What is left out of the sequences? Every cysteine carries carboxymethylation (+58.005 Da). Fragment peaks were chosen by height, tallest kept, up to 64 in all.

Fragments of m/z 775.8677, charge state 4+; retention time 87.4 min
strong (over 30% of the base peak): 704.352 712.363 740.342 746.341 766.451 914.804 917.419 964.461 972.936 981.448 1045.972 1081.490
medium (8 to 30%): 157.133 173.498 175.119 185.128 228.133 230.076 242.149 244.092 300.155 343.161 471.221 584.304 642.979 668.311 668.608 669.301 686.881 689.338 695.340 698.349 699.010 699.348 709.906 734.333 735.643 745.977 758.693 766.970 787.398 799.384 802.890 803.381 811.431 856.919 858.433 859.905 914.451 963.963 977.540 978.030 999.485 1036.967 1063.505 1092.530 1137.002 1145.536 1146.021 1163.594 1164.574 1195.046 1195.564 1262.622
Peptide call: NDLQLQVQAEQDNLNDAEERCDQLIK, probability 0.99
Mods: only the fixed ones | Molecular formula: C126H206N38O51S | Intensity explained: 37% | Backbone bonds with an ion: 13 of 25 | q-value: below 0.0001 | Measured neutral mass: 3099.442 Da | Order taken from the database: N1-D2, N15-K26
Annotation:
  230.076 b2
  343.161 b3
  471.221 b4
  584.304 b5
  695.340 b6-NH3
  712.363 b6
  746.341 y12 2+
  802.890 y13 2+
  811.431 b7
  859.905 y14 2+
  917.419 y15 2+
  972.936 y16-NH3 2+
  981.448 y16 2+
  1036.967 y17-H2O 2+
  1045.972 y17 2+
  1081.490 y18 2+
  1137.002 y19-NH3 2+
  1195.046 y20 2+

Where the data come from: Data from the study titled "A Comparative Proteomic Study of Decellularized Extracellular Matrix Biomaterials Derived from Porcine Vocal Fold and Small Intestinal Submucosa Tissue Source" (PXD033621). The sample was taken from Sus scrofa. Experimental condition: material: vocal fold; treatment: native (not decellularized). Proteolytic enzyme: trypsin. What were the spectra measured on? Orbitrap Fusion.